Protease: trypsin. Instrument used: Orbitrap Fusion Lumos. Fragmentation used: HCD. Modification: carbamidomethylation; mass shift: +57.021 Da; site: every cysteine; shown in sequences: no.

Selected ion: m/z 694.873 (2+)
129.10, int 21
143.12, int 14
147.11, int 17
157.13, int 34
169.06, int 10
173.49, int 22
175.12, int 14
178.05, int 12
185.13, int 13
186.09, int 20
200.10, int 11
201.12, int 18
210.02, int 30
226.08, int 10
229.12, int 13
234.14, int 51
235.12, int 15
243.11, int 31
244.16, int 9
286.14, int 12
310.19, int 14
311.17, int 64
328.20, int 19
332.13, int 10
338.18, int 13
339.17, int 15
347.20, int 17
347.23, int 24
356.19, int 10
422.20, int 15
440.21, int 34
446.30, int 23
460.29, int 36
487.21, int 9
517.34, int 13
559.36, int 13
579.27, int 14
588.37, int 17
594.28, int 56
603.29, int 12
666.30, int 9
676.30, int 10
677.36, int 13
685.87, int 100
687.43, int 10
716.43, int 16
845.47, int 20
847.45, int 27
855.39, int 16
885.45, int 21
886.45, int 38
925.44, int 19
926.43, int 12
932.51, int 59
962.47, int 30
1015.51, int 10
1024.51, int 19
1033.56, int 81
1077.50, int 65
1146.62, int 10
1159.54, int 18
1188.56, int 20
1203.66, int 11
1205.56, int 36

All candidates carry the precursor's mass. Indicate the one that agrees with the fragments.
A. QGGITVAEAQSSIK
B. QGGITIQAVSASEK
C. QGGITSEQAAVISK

Candidate C, QGGITSEQAAVISK. Matched fragment ions of the b and y series: 9 for A, 8 for B and 15 for C.

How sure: almost certain
Peak identities: [(685.87, "prec-18^2"), (1033.56, "y10"), (932.51, "y9"), (234.14, "y2"), (440.21, "b5-17"), (243.11, "b3"), (347.23, "y3"), (446.30, "y4"), (129.10, "y1-18"), (845.47, "y8"), (186.09, "b2"), (1024.51, "b11-18"), (925.44, "b10-18"), (328.20, "a4"), (201.12, "internal-IS"), (147.11, "y1"), (588.37, "y6"), (855.39, "b9-17"), (716.43, "y7"), (339.17, "b4-17"), (517.34, "y5"), (338.18, "b4-18"), (926.43, "b10-17"), (200.10, "internal-QA"), (1203.66, "y12"), (356.19, "b4"), (1146.62, "y11"), (226.08, "b3-17"), (169.06, "b2-17")]
Further peaks fit a co-eluting peptide: AIQDDCQVITAR (2+), giving y1 175.12, b2 185.13, y4 460.29, y5 559.36, y7 847.45, y8 962.47, y9 1077.50, y10 1205.56